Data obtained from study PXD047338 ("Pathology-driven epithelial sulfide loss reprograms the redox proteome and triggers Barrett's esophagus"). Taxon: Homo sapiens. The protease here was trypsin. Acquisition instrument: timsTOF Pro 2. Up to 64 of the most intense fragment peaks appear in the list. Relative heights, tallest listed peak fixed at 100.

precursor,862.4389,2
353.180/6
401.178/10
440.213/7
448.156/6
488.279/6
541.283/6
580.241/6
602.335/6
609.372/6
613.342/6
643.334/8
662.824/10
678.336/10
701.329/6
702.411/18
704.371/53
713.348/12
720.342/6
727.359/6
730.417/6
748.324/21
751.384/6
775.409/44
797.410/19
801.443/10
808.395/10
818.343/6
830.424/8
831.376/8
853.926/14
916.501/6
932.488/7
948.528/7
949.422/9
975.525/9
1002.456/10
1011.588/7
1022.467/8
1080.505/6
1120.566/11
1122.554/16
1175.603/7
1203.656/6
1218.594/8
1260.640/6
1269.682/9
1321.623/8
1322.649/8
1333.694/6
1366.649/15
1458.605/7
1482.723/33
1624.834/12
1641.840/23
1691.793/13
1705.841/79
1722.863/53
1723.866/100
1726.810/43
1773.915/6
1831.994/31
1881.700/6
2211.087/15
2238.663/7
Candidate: QLQSFGM(+15.99)DVTLLEAR
Est. probability: 0.90
Other contenders: -
Share of listed intensity explained: 23%
Cleavages seen: 5 of 14
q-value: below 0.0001
From protein: Lysine-specific histone demethylase 1A (KDM1A, O60341)
Residues: 296-310
Taxon: Homo sapiens
Residues the ladder does not order: Q1-L2, Q3-F5, G6-M7, D8-V9, T10-L11, L12-R15
What each peak is:
353.180 → b3-NH3
440.213 → b4-NH3
488.279 → y4
702.411 → y6
853.926 → prec-NH3(2+)
916.501 → y8
1022.467 → b9
1120.566 → y10
1218.594 → b11-H2O
1482.723 → y13
1723.866 → prec